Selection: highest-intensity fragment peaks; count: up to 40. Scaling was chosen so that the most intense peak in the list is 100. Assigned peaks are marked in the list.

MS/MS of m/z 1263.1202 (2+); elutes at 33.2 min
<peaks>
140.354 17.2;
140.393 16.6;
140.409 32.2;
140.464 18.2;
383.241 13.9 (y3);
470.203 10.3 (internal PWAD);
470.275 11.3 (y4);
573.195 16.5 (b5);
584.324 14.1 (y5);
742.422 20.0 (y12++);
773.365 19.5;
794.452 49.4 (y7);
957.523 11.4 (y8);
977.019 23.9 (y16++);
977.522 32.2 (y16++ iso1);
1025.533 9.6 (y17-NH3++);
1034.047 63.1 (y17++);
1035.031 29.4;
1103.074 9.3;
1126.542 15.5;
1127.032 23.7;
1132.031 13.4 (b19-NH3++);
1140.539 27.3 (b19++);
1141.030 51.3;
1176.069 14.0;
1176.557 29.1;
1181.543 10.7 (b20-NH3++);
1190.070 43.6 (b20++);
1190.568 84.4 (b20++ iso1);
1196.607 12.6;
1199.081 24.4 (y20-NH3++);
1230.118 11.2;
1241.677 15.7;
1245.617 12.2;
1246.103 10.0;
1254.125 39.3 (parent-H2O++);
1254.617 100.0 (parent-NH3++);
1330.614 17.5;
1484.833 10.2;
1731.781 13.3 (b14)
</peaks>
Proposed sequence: [Gln->pyro-Glu]-QMTDNPWADIERKYPINSHVK - secure
Calculated monoisotopic mass: 2524.2169 Da
Mass error: +3.5 ppm
Share of listed intensity explained: 63%
Bond coverage: 10 of 20
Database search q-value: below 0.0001
Species: Akkermansia muciniphila
Order not fixed by the main ion series: Q1-D4, P6-D9, I10-K13, P15-I16

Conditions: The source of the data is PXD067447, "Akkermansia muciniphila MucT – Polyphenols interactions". The analysed material came from Akkermansia muciniphila ATCC BAA-835. The peptides result from digestion with trypsin. Note that the data were acquired on Orbitrap Exploris 480 with HCD fragmentation.